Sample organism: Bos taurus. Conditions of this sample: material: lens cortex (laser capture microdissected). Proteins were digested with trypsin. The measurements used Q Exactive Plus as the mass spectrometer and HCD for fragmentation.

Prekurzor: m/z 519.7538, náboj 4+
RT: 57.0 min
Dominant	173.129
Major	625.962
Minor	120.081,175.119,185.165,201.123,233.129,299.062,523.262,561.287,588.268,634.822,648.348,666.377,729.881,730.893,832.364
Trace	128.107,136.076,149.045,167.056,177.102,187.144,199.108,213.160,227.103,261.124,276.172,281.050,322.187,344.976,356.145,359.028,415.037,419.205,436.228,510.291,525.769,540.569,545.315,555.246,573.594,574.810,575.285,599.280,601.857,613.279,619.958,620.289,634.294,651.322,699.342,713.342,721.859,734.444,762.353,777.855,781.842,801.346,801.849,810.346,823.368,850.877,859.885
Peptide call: SIIVTSGPWVAFEQSNFR + a calcium ion in place of two protons (+37.947 Da) (site open) - tentative
Annotated peaks:
- 175.12: y1+ +R
- 322.19: y2+ +F
- 436.23: y3+ +N
- 523.26: y4+ +S
- 651.32: y5+ +Q
- 781.84: y13++
- 832.36: y14++ +T
- 201.12: b2+ +SI
- 419.21: y3-NH3+
- 634.29: y5-NH3+
- 173.13: a2+
- 120.08: imm(F)